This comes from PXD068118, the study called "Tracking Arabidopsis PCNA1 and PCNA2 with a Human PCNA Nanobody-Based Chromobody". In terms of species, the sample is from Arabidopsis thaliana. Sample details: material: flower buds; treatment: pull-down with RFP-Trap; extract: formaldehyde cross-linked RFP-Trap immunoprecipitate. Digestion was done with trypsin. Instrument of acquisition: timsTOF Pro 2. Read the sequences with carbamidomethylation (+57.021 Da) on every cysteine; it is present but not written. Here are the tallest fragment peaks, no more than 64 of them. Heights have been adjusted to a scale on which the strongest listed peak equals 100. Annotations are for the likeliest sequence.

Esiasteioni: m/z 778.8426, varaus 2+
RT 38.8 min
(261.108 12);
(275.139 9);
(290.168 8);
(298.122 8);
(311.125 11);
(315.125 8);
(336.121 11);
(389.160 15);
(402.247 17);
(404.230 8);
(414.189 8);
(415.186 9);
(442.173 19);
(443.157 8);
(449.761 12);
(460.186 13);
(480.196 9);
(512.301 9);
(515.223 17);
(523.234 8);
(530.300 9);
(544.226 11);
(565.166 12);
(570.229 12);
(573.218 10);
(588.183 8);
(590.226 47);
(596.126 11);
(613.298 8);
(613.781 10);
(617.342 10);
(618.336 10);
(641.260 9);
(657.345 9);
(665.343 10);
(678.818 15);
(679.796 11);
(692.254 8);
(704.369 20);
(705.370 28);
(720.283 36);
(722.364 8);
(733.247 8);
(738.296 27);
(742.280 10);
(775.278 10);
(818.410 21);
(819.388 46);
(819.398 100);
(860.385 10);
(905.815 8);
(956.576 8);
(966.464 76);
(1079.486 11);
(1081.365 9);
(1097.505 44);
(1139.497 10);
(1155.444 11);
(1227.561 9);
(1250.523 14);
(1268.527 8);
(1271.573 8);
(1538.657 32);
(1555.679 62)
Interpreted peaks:
- 402.25: y(4)
- 530.30: y(5) +Q
- 617.34: y(6) +S
- 704.37: y(7) +S
- 819.40: y(8) +N[+0.9840]
- 966.46: y(9) +F
- 1097.51: y(10) +M
- 460.19: b(4)
- 738.30: b(6) +MF
- 1155.44: b(10)
- 1268.53: b(11) +I
- 1079.49: y(10)-H2O
- 442.17: b(4)-H2O
- 443.16: b(4)-NH3
- 573.22: b(5)-H2O
- 720.28: b(6)-H2O
- 1250.52: b(11)-H2O
Sequence: EAMQMFN[+0.9840]SSQIGGR (0.99)
Formula: C63H101N19O23S2
Theoretical neutral mass: 1555.6759 Da
Bond coverage: 8 of 13
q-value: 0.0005